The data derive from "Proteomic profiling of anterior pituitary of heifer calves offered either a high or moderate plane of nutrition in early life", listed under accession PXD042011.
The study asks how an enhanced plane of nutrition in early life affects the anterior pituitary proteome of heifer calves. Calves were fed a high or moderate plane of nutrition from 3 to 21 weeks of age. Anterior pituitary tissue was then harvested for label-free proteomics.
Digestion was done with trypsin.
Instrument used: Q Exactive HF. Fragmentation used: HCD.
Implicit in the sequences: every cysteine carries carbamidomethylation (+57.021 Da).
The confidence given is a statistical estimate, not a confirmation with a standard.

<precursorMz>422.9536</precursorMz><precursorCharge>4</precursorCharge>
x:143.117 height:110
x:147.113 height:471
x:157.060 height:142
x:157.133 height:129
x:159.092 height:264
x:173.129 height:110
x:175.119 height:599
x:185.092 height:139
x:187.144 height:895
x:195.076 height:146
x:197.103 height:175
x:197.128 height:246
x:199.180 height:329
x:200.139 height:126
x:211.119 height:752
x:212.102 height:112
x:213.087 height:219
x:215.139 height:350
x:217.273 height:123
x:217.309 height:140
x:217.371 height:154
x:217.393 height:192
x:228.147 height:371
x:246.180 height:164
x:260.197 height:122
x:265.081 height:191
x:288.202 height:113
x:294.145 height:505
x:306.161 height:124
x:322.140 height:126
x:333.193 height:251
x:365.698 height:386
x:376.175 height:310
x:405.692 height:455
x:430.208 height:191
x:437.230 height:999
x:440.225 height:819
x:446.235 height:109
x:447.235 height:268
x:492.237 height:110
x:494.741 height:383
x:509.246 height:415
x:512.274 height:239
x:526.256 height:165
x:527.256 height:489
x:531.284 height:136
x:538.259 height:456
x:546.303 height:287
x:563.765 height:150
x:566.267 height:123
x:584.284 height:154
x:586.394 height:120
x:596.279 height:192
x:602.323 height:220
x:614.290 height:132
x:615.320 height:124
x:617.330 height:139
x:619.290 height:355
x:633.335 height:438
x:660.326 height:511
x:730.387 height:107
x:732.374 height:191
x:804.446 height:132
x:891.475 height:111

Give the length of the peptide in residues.
It has 15 residues.

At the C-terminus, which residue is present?
Arginine, i.e. R.

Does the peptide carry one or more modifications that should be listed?
None.

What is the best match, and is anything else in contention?
ARPDSSSDGRPAWMR, secure

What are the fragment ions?
159.09  imm W
175.12  y(1)
185.09  int. PD-CO
211.12  b(2)-NH3
212.10  b(4)-NH3^2+
213.09  int. PD
228.15  b(2)
306.16  y(2)
376.18  b(11)^3+
437.23  y(7)^2+
440.23  b(4)
492.24  y(3)
494.74  y(8)^2+
509.25  b(5)-H2O
527.26  b(5)
538.26  y(9)^2+
563.77  b(11)^2+
596.28  b(6)-H2O
614.29  b(6)
660.33  y(5)

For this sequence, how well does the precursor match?
The calculated m/z comes out at 422.9535, for an error of +0.2 ppm.